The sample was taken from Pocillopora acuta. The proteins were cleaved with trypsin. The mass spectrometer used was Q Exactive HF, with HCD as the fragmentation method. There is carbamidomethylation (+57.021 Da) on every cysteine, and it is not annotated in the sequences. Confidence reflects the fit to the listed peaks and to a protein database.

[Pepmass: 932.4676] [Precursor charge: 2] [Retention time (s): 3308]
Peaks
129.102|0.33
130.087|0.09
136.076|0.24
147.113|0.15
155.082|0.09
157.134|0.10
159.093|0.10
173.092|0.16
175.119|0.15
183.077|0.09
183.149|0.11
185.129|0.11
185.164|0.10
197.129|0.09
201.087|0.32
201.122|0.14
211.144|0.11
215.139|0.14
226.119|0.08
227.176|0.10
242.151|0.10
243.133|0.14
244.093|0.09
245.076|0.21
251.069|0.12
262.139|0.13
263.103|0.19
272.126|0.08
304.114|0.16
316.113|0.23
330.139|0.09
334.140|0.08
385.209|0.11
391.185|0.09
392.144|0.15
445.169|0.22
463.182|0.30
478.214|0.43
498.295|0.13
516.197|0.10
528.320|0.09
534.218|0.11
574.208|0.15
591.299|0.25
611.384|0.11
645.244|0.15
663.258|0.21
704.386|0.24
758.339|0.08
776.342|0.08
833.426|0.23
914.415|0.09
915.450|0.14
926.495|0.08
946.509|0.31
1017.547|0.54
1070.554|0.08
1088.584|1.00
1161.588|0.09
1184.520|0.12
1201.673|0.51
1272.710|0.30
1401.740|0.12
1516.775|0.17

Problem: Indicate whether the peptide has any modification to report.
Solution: Nope.

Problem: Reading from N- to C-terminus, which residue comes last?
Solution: Lysine [K].

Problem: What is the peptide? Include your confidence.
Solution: EAFDEAIAALELLSEDK
ID confidence: 99%

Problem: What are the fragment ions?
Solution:
y1: 147.113
y2: 262.139
y3: 391.185
y4: 478.214
y5: 591.299
y6: 704.386
y7: 833.426
y8: 946.509
y9: 1017.547
y10: 1088.584
y11: 1201.673
y12: 1272.710
y13: 1401.740
y14: 1516.775
b2: 201.087
b4: 463.182
b6: 663.258
b7: 776.342
y1-H2O: 129.102
y1-NH3: 130.087
b2-H2O: 183.077
b4-H2O: 445.169
b5-H2O: 574.208
b7-H2O: 758.339
a2: 173.092
AI-CO internal: 157.134
AI internal: 185.129
LS internal: 201.122
LE-CO internal: 215.139
LL internal: 227.176
LE internal: 243.133
DE internal: 245.076
FD internal: 263.103
DEA internal: 316.113
AFD internal: 334.140
EAIA internal: 385.209
FDE internal: 392.144

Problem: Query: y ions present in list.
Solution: y1, y2, y3, y4, y5, y6, y7, y8, y9, y10, y11, y12, y13 and y14.

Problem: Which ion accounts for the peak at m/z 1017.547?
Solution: The peak at m/z 1017.547 is the ion y9, which here means the last 9 residues (ALELLSEDK), charge 1+.

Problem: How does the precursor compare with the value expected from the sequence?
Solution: The calculated value is m/z 932.4647, and the resulting error is +3.1 ppm.

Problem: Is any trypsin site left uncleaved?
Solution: None present.